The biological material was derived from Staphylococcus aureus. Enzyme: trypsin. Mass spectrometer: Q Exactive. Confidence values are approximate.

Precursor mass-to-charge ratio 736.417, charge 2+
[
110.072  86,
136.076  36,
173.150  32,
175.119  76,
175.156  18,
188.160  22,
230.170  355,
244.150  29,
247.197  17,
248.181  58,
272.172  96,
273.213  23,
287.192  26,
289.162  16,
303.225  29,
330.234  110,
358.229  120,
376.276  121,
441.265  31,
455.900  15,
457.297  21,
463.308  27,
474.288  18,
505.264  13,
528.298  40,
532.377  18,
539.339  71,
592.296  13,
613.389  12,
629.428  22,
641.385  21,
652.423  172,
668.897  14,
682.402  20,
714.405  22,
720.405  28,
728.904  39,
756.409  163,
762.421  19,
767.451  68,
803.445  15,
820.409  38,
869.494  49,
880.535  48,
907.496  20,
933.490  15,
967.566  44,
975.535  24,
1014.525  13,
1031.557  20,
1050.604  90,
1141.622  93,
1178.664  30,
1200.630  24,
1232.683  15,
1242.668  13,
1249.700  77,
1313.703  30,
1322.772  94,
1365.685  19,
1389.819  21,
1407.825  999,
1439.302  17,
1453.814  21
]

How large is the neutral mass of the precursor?
Take the m/z, subtract 1.00728, multiply what remains by 2, and you get 1470.819 Da.

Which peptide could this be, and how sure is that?
[TMT6plex]-QM[Oxidation]SIDLYK[TMT6plex] (prob. 0.99)

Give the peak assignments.
y1 376.276
y2 539.339
y3 652.423
y4 767.451
y5 880.535
y6 967.566
b1 358.229
b2 505.264
b3 592.296
b5 820.409
b6 933.490
y7-CH4SO 1050.604
b2-CH4SO 441.265
b3-CH4SO 528.298
b4-CH4SO 641.385
b5-CH4SO 756.409
b6-CH4SO 869.494
a1 330.234
Imm-Y 136.076
intact tag 230.170

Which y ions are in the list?
y1, y2, y3, y4, y5 and y6.